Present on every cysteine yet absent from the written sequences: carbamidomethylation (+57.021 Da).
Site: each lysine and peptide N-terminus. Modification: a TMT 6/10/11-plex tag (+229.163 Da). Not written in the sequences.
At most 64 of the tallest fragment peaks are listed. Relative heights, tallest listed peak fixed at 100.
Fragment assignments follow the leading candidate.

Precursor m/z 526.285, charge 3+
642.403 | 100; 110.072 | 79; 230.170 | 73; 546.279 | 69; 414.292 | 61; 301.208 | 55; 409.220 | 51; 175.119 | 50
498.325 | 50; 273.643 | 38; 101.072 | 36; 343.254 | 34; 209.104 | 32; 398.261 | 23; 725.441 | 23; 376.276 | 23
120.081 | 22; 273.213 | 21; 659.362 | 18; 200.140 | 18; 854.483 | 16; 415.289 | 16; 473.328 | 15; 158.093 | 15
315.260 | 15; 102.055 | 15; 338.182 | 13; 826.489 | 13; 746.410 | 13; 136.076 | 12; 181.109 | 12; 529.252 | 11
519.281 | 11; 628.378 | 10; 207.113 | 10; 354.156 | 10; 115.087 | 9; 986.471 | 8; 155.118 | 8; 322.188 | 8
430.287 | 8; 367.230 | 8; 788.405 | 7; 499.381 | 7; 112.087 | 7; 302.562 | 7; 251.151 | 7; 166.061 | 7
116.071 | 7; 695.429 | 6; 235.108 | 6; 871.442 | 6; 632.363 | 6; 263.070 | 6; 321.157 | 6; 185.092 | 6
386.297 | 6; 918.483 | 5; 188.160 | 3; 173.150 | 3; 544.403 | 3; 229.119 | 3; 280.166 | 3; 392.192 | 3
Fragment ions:
y1: 175.119
y2: 338.182
y3: 409.220
y4: 546.279
y4^2: 273.643
y5: 659.362
y6: 788.405
b1: 343.254
b2: 414.292
b4: 642.403
b6: 918.483
y1-17: 158.093
y2-17: 321.157
y3-17: 392.192
y4-17: 529.252
y7-64: 871.442
y8-64: 986.471
b5-64: 725.441
b6-64: 854.483
a1: 315.260
a2: 386.297
a3: 499.381
int HA-28: 181.109
int AY-28: 207.113
int HA: 209.104
int LD: 229.119
int AY: 235.108
int IH: 251.151
int DM[Oxidation]: 263.070
int IHA: 322.188
imm(E): 102.055
imm(H): 110.072
imm(R-17): 112.087
imm(Y): 136.076
whole tag: 230.170
Top candidate: LALDM[Oxidation]EIHAYR (confidence 0.99)
Calculated mass: 1575.8282 Da; Backbone bonds with an ion: 9 of 10; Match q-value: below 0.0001; From protein: Prelamin-A/C (Lmna, P48678); Protein positions: 367-377; Residues whose order the peaks leave open: L3-D4

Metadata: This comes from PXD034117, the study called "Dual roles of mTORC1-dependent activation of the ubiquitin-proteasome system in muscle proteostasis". This sample is of Mus musculus origin. Conditions of this sample: material: skeletal muscle. The digestion used trypsin. Note that the instrument was Q Exactive HF.